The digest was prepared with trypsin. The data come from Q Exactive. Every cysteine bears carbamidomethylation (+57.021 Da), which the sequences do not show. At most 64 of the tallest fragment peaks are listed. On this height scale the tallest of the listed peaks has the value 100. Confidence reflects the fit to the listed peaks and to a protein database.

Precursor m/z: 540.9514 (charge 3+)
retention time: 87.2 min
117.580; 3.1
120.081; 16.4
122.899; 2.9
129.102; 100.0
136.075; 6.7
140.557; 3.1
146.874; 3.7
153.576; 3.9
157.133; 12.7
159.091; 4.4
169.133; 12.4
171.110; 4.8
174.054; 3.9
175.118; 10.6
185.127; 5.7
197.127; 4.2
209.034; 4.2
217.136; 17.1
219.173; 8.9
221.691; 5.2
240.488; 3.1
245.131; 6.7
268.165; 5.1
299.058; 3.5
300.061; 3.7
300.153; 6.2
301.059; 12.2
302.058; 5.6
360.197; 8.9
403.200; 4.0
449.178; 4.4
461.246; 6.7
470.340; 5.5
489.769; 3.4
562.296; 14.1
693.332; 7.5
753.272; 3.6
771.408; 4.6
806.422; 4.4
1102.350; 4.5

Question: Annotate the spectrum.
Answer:
* 175.118 = y1 +R
* 360.197 = y3 +GQ
* 461.246 = y4 +T
* 562.296 = y5 +T
* 693.332 = y6 +M
* 806.422 = y7 +L
* 245.131 = b2 +IM
* 217.136 = a2
* 300.153 = int. LGE
* 403.200 = int. GTLM

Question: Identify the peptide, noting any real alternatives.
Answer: IMLGELGTLMTTGQR, 99%

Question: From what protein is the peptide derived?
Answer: Epimerase family protein YfcH (NITMOv2_0139, A0A0K2G6U5), residues 262 to 276.

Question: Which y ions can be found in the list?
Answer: y1, y3, y4, y5, y6 and y7.